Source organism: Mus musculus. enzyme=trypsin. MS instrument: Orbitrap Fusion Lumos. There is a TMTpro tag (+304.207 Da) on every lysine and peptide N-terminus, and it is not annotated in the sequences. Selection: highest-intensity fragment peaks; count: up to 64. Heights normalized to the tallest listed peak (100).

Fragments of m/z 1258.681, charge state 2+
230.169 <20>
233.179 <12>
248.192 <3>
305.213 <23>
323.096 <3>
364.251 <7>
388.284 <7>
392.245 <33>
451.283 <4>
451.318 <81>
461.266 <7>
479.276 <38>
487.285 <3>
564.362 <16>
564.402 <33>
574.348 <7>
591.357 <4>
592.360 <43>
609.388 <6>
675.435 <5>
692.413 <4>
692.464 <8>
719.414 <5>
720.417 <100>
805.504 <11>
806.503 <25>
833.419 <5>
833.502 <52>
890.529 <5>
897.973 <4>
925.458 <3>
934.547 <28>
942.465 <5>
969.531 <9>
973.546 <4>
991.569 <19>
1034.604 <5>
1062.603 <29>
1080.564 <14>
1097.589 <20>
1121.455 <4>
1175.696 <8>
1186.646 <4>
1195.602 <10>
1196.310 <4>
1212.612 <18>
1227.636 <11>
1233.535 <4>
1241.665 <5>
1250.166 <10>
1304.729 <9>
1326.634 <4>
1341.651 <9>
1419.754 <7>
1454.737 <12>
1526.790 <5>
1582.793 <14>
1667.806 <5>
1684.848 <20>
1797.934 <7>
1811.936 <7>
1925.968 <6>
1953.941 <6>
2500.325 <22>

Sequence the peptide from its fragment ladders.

With a charge of 2+, the precursor at m/z 1258.681 amounts to 2515.347 Da as a neutral molecule.

y-ion series, C-terminus onward, starting at 19.018 (water plus a proton):
y1 451.318: +432.300 = K(+304.21)
y2 564.402: +113.084 = L/I
y3 692.464: +128.062 = Q
y4 806.503: +114.039 = N
y5 969.531: +163.028 = M(+31.99)
y6 1097.589: +128.058 = Q
y7 1212.612: +115.023 = D
y8 1341.651: +129.039 = E
y9 1454.737: +113.086 = L/I
y? 1582.793: +128.056 = a gap (could be Q, or A + G, in either order)
Last y ion to MH+: 933.56 = a stretch of undetermined residues

Reading from the N-terminal end, the b series starts at a proton (1.007):
b1 392.245: +391.238 = S with the terminal +304.21
b2 479.276: +87.031 = S
b3 592.360: +113.084 = L/I
b4 720.417: +128.057 = Q
b5 833.502: +113.085 = L/I
b6 934.547: +101.045 = T
b7 991.569: +57.022 = G
b8 1062.603: +71.034 = A
b9 1175.696: +113.093 = L/I
b10 1304.729: +129.033 = E
b11 1419.754: +115.025 = D

The peptide comes out as SSIQITGALEDQM[Dioxidation]NQLK, calculated mass 2515.345 Da. The steps do not tell L from I, so the letters chosen there are not shown by the ladders.

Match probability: 0.90
Ions assigned:
mz,ion
451.318,y1
564.402,y2
692.464,y3
806.503,y4
969.531,y5
1097.589,y6
1212.612,y7
1341.651,y8
1454.737,y9
1582.793,y11
392.245,b1
479.276,b2
592.360,b3
720.417,b4
833.502,b5
934.547,b6
991.569,b7
1062.603,b8
1175.696,b9
1304.729,b10
1419.754,b11
675.435,y3-NH3
1080.564,y6-NH3
833.419,y12-H2O(2+)
461.266,b2-H2O
574.348,b3-H2O
364.251,a1
451.283,a2
564.362,a3
805.504,a5
1250.166,prec-NH3(2+)
305.213,intact tag